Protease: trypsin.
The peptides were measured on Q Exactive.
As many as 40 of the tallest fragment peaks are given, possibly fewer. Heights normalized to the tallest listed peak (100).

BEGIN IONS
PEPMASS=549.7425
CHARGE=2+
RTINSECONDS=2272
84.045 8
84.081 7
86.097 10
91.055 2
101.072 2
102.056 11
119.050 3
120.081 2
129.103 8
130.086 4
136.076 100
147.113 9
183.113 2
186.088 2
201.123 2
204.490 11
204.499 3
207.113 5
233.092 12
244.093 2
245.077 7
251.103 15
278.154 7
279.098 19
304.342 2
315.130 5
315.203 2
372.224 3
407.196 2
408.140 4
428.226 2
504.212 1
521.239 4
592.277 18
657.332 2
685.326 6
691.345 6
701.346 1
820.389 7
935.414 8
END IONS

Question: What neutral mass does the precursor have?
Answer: Taking the proton mass 1.00728 off the m/z and then multiplying by 2 gives 1097.470 Da.

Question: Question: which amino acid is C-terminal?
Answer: It is lysine (K).

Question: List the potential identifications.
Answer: YDEVANEMK
Probability: 99%

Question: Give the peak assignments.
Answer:
147.113: y1+
278.154: y2+
407.196: y3+
521.239: y4+
592.277: y5+
691.345: y6+
820.389: y7+
935.414: y8+
279.098: b2+
408.140: b3+
129.103: y1-H2O+
130.086: y1-NH3+
504.212: y4-NH3+
251.103: a2+
186.088: internal AN
244.093: internal NE
245.077: internal DE
315.130: internal ANE
84.045: imm. E-H2O
84.081: imm. K-NH3
102.056: imm. E
136.076: imm. Y

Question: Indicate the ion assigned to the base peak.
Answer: You are looking at imm. Y at m/z 136.076, which corresponds to the immonium ion of tyrosine.